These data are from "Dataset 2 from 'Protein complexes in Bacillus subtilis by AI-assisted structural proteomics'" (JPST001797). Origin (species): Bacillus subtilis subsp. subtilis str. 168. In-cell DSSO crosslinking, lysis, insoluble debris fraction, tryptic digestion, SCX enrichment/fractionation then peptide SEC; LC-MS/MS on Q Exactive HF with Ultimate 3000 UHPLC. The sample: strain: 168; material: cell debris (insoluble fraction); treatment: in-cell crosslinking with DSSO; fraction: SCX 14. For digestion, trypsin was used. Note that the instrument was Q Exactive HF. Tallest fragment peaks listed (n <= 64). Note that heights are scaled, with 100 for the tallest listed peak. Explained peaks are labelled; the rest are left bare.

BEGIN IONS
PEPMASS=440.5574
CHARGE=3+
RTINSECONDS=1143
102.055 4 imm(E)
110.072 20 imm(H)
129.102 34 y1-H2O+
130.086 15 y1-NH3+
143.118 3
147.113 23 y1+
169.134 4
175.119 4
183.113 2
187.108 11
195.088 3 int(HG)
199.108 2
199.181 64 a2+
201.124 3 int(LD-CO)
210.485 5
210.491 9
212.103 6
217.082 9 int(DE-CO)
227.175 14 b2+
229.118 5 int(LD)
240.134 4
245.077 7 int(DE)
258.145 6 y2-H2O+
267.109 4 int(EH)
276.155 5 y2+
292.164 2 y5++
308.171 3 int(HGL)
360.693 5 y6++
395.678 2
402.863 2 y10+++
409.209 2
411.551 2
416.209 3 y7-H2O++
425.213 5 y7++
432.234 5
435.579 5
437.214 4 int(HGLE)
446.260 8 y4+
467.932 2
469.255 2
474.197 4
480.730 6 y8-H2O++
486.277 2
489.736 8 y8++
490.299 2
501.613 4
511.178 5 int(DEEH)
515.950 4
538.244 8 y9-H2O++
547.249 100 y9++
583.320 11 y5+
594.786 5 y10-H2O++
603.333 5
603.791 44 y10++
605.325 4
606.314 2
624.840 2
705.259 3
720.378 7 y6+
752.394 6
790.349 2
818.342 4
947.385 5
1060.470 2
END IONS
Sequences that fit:
#1 LLDEEHHGLEK (99%)
Molecular formula: C57H90N16O20 | Intensity explained: 78% | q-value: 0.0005 | From protein: Lon protease 1 (lon1, P37945) | Protein's organism: Bacillus subtilis | Order not shown by the fragments: G8-L9